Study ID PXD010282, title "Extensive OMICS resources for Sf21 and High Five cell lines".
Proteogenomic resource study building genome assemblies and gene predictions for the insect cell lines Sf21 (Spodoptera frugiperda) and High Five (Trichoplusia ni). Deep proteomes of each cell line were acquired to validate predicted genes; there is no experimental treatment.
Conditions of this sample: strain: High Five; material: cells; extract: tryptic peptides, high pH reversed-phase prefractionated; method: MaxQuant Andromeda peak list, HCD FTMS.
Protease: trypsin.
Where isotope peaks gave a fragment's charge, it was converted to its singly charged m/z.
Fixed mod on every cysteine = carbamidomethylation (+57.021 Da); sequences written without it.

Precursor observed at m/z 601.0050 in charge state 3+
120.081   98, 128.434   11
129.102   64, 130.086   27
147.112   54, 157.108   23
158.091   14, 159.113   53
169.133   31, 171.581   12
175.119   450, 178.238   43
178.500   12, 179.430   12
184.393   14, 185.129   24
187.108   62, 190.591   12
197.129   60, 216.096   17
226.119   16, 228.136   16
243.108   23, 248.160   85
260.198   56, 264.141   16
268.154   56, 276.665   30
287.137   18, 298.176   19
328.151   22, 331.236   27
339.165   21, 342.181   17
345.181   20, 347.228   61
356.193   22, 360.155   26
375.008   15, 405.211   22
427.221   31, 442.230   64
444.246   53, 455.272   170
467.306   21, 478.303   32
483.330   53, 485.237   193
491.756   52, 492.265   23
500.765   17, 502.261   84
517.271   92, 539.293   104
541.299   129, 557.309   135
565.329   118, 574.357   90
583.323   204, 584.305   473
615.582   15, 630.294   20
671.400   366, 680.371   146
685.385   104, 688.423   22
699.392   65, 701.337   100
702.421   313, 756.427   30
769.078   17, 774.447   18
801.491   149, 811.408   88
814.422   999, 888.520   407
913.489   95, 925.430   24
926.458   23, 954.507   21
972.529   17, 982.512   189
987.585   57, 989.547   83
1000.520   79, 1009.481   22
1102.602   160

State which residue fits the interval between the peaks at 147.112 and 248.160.
A difference of 101.048 is observed; it matches threonine (T), residue mass 101.048.

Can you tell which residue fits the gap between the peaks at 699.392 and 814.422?
Here the gap is 115.030, a match for aspartate (D) with its residue mass of 115.027.

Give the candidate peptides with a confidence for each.
LARNPFDVSVQNLVTK (confidence 0.99)

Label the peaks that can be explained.
y1 = 147.112; y2 = 248.160; y3 = 347.228; y5 = 574.357; y6 = 702.421; y7 = 801.491; y8 = 888.520; y9 = 987.585; y10 = 1102.602; b2 = 185.129; b4 = 455.272; b4 2+ = 228.136; b5 2+ = 276.665; b6 = 699.392; b7 = 814.422; b8 = 913.489; b9 = 1000.520; b9 2+ = 500.765; y1-H2O = 129.102; y1-NH3 = 130.086; y6-NH3 = 685.385; b5-NH3 2+ = 268.154; b9-H2O = 982.512; b9-H2O 2+ = 491.756; b10-H2O 2+ = 541.299; a6 = 671.400; a9 = 972.529; internal VS-CO = 159.113; internal VS = 187.108; internal QN = 243.108; internal QNL = 356.193; internal PFD = 360.155; F immonium = 120.081

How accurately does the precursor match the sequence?
Using the theoretical m/z of 601.0037, one obtains an error of +2.1 ppm.